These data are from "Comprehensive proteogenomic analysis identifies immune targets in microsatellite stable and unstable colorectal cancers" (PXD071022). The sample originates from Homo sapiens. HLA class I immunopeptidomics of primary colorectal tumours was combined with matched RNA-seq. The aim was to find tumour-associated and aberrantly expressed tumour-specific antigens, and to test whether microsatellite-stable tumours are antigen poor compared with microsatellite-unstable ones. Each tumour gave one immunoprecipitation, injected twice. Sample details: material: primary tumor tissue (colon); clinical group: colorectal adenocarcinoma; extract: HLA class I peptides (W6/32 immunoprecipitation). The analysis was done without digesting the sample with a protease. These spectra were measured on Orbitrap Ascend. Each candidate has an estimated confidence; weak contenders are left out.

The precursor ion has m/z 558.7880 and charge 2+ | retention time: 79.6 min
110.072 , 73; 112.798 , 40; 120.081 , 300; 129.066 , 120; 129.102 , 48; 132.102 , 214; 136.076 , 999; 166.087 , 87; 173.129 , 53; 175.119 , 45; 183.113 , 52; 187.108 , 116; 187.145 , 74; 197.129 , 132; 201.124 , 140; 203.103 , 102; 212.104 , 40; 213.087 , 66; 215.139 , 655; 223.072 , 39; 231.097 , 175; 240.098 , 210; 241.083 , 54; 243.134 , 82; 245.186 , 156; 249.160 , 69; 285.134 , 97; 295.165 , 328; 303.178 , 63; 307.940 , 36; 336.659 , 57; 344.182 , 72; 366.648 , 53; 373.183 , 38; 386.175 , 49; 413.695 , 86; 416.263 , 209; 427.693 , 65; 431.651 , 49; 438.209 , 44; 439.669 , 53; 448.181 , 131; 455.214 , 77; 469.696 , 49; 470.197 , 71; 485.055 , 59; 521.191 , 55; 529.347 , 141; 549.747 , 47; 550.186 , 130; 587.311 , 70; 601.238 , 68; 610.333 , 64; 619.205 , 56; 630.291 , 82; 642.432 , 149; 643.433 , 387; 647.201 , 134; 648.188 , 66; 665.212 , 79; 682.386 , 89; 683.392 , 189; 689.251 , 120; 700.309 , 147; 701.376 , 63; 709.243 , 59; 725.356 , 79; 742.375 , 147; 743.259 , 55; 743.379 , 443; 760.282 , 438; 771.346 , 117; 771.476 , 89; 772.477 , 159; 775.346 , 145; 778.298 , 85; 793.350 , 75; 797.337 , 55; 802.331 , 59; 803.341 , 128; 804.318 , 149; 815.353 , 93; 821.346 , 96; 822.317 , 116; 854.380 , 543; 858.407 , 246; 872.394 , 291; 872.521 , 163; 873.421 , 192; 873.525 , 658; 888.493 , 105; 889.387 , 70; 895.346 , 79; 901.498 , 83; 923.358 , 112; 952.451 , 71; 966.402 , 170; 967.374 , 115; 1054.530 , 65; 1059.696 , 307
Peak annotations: 132.102 = y1 +L, 245.186 = y2 +L, 285.134 = b2 +FH, 601.238 = b5 +SND, 700.309 = b6 +V, 771.346 = b7 +A, 386.175 = b7^2+, 872.394 = b8 +T, 854.380 = b8-18, 427.693 = b8-18^2+, 110.072 = imm H, 120.081 = imm F
Match: FHSNDVATLL (prob. 99%)
Modifications: none | Molecular formula: C50H77N13O16 | Precursor mass error: +0.3 ppm | Explained intensity: 15% | Stretches of unproven order: F1-H2, S3-D5
Likely also present: EITELILQR, charge 2, m/z 557.83; its peaks: 175.119 = y1, 243.134 = b2, 303.178 = y2, 344.182 = b3, 416.263 = y3, 529.347 = y4, 642.432 = y5, 771.476 = y6, 872.521 = y7